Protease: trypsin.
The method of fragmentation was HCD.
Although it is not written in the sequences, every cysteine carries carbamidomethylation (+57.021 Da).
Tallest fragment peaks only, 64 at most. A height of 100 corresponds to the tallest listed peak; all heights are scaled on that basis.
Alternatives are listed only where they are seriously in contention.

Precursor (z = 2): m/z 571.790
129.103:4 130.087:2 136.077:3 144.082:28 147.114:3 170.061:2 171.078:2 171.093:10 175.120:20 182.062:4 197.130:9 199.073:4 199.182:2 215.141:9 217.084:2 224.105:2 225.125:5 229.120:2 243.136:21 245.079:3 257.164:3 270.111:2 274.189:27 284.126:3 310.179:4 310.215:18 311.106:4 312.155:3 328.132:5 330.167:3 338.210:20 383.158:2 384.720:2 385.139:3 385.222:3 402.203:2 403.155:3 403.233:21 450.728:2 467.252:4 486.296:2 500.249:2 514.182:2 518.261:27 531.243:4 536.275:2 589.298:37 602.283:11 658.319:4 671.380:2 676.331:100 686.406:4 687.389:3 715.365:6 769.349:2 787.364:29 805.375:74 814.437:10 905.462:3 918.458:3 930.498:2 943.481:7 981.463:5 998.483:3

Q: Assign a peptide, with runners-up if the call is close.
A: [-17.0265]-QLIESADEVR - confident, 99%

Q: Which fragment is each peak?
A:
y1 175.120
a2 197.130
internal ES-H2O 199.073
internal IE-CO 215.141
internal ES 217.084
b2 225.125
internal EV 229.120
internal IE 243.136
internal DE 245.079
y2-NH3 257.164
y2 274.189
a3 310.215
internal IES-H2O 312.155
internal IES 330.167
b3 338.210
y3-H2O 385.222
y3 403.233
y8-H2O 2+ 450.728
b4 467.252
y4-H2O 500.249
y4 518.261
b5-H2O 536.275
y5 589.298
y6-H2O 658.319
y6 676.331
y7-H2O 787.364
y7 805.375
y8 918.458